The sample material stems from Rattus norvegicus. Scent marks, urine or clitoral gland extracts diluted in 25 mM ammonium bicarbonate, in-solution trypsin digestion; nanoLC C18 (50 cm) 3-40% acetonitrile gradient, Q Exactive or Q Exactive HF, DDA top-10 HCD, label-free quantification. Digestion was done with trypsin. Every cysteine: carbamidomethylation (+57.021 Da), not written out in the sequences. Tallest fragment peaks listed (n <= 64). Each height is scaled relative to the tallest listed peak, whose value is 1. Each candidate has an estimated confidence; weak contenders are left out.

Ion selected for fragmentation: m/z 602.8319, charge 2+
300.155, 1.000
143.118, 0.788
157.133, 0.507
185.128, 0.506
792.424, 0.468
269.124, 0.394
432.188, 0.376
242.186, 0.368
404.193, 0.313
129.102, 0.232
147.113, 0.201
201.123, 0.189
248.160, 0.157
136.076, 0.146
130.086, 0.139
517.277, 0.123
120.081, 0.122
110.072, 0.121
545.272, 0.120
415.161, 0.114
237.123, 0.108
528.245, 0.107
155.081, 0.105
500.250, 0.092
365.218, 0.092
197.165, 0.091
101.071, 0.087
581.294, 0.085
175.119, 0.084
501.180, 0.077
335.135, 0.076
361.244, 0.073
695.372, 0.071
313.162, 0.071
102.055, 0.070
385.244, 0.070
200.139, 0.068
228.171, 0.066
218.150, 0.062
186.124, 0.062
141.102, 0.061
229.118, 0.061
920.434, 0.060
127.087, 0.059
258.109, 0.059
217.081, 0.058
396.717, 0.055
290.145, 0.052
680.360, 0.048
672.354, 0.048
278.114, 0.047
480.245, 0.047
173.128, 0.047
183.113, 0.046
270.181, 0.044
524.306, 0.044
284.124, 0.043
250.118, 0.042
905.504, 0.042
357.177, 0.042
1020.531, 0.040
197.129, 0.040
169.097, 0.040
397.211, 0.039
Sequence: LADLPGNYITK
Reliability: firm, 99%
Other candidates: none in contention
Mods: none
Chemical formula: C55H89N13O17
Precursor error: -0.6 ppm
Explained intensity: 51%
Bond coverage: 8 of 10
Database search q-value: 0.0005
Precursor neutral mass: 1203.649 Da
Stretches of unproven order: L1-A2, G6-N7
Peak labels: {"b3": 300.155, "a2": 157.133, "b2": 185.128, "y7": 792.424, "internal-PGN": 269.124, "internal-PGNY": 432.188, "y1-18": 129.102, "y1": 147.113, "y2": 248.160, "imm. Y": 136.076, "y1-17": 130.086, "internal-PGNYI": 545.272, "internal-GNY": 335.135, "y3": 361.244, "y6": 695.372, "y7^2+": 396.717, "y4": 524.306, "y8": 905.504, "y9": 1020.531, "internal-ADLP": 397.211}